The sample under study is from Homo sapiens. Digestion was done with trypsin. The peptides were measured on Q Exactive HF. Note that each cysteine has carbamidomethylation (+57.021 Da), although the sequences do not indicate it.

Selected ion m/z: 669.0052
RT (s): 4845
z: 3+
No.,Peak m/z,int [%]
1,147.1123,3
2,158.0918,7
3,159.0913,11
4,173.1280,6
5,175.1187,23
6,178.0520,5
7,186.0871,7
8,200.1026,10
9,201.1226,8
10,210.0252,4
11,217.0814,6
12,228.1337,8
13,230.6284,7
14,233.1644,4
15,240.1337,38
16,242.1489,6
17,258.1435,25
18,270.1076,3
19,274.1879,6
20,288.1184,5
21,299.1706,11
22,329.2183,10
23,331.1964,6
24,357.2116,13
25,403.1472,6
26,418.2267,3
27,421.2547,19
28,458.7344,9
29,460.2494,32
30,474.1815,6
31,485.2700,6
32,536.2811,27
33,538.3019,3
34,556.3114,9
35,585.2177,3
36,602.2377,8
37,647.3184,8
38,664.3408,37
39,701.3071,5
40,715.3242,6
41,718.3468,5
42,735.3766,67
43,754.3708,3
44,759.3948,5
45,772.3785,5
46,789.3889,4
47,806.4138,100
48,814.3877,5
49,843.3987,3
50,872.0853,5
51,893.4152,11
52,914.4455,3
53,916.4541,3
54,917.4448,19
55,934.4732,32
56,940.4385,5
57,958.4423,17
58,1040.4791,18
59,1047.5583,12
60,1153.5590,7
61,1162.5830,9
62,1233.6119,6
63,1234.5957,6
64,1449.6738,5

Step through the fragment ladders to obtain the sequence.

Converting the precursor at m/z 669.0052 (3+) to neutral mass gives 2003.994 Da.

Stepping through the y ions from the C-terminus, beginning from water plus a proton (19.018):
y1 175.1187: +156.1009 = R
y2 274.1879: +99.0692 = V
y3 421.2547: +147.0668 = F
y4 536.2811: +115.0264 = D
y5 664.3408: +128.0597 = Q
y6 735.3766: +71.0358 = A
y7 806.4138: +71.0372 = A
y8 934.4732: +128.0594 = Q
y9 1047.5583: +113.0851 = L/I
y10 1162.5830: +115.0247 = possibly D
y11 1233.6119: +71.0289 = A
From the end of the y ladder to the whole peptide (MH+): 771.39 = residues not identified by this step

We read the b series from the N-terminus, starting from a proton (1.007):
b? 258.1435: +257.1362 = maybe A + W, or E + K, or R + T; order not shown
b? 357.2116: +99.0681 = V
b? 485.2700: +128.0584 = Q
b? 556.3114: +71.0414 = A
b? 772.3785: +216.0671 = maybe D + T, or E + S; order not shown
b? 958.4423: +186.0638 = maybe W, or A + D, or E + G; order not shown

Result: (257.1362 Da)VQA(216.0671 Da)A(115.0247 Da)LQAAQDFVR, incomplete where a mass is shown. Mass does not tell L from I, so L stands for either.

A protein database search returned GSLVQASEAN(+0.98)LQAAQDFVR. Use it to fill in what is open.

GSL weighs 257.138, for the gap of 257.1362.
SE weighs 216.075, for the gap of 216.0671.
N(+0.98) weighs 115.027, for the gap of 115.0247.
Peptide mass: 2003.991 Da (calculated).

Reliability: 99%
Fragment assignments: y7 (806.4138), y6 (735.3766), b3-H2O (240.1337), y5 (664.3408), y8 (934.4732), y4 (536.2811), b3 (258.1435), y1 (175.1187), y3 (421.2547), y8-NH3 (917.4448), b10 (958.4423), b4 (357.2116), y9 (1047.5583), VQA internal (299.1706), QA internal (200.1026), a4 (329.2183), b6 (556.3114), y10 (1162.5830), y8-H2O²⁺ (458.7344), SL internal (201.1226), y5-NH3 (647.3184), VQ internal (228.1337), y1-NH3 (158.0918), SL-CO internal (173.1280), y2 (274.1879), SE internal (217.0814), y11 (1233.6119), LQ internal (242.1489), SEAN(+0.98) internal (403.1472), b5 (485.2700), ASE internal (288.1184), b10-H2O (940.4385), y6-NH3 (718.3468), b8 (772.3785), y7-NH3 (789.3889), b6-H2O (538.3019), y8-H2O (916.4541), ASE-H2O internal (270.1076), b8-H2O (754.3708)